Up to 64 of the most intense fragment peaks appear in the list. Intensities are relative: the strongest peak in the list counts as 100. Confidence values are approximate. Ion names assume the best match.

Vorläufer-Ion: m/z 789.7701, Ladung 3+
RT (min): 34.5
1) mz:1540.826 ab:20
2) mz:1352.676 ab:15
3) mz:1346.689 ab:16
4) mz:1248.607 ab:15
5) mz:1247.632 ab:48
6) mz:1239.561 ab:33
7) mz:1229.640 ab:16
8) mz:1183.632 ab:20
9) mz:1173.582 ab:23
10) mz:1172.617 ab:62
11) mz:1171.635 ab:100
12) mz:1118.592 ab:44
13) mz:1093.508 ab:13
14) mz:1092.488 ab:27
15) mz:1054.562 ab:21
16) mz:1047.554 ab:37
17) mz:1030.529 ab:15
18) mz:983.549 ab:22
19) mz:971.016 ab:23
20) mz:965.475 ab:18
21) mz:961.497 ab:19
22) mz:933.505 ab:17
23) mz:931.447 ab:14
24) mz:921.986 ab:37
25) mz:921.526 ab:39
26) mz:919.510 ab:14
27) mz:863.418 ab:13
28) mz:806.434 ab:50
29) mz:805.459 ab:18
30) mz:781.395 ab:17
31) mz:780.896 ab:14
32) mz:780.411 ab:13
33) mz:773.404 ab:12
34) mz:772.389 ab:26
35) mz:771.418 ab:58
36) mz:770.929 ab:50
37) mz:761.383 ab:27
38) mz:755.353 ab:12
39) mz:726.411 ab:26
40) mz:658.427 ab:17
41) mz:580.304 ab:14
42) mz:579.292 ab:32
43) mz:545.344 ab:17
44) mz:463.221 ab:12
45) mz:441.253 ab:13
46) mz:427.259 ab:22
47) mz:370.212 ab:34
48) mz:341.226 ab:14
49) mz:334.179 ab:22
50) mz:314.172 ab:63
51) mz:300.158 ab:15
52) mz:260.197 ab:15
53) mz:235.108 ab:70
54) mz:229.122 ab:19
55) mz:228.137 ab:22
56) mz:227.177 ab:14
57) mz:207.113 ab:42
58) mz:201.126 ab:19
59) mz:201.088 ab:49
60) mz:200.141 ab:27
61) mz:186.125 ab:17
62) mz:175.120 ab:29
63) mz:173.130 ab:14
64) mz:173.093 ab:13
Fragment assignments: 175.12 y1 +R | 761.38 y6 | 961.50 y8 +TV | 1171.64 y10 +PI | 1540.83 y13 +PSK[+57.0215] | 770.93 y13^2+ | 806.43 y14^2+ +A | 971.02 y17^2+ +VTE | 201.09 b2 +AE | 314.17 b3 +L | 427.26 b4 +L | 173.09 a2 | 370.21 int. PSK[+57.0215]
Proposed sequence: AELLVTEAPSK[+57.0215]PITVTVEEQR
Est. probability: 40%
Alternative assignments: something else - 60%
Measured neutral mass: 2366.288 Da

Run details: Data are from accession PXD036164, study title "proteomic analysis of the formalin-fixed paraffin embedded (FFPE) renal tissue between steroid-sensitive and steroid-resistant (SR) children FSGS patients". The biological source of the sample is Homo sapiens. Sample details: material: kidney biopsy, formalin-fixed paraffin-embedded; clinical group: focal segmental glomerulosclerosis (children). The enzyme used for digestion was trypsin. The instrument in this experiment was Q Exactive HF; ions were fragmented by HCD.